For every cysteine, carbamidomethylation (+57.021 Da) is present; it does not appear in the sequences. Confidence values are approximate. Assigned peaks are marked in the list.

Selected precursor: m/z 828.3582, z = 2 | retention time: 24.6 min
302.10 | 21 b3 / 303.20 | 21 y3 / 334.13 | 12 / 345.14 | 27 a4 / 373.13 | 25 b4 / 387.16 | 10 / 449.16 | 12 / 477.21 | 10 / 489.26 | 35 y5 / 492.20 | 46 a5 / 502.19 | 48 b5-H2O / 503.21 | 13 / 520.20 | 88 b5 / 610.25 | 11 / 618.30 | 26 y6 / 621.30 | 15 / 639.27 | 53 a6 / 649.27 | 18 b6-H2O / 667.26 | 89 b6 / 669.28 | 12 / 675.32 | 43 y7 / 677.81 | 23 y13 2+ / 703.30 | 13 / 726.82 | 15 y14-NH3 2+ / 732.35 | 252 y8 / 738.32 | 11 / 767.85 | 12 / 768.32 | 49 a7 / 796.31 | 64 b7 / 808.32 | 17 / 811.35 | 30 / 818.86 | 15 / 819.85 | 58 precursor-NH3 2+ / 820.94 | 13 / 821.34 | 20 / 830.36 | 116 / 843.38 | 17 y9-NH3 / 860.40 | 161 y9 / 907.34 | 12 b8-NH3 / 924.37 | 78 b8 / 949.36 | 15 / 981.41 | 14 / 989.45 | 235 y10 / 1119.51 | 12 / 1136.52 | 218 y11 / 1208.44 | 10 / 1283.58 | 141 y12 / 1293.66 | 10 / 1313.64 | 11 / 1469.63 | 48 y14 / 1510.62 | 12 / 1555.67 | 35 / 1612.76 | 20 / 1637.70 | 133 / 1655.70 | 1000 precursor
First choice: GEDAFFEQGGEGEGVK, probability 99%
Modified residues: none
Precursor error: -5.6 ppm
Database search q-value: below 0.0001
Protein: 60S ribosomal protein L6 (PDIGIT_LOCUS3750, A0A9W4U9M5)
Organism: Periconia digitata
Observed mass: 1654.702 Da

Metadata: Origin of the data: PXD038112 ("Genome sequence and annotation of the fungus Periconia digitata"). Biological source: Periconia digitata. Sample conditions: strain: Y3 (CNCM I-4278); material: mycelium. Digestion protease: trypsin. Instrument | timsTOF Pro.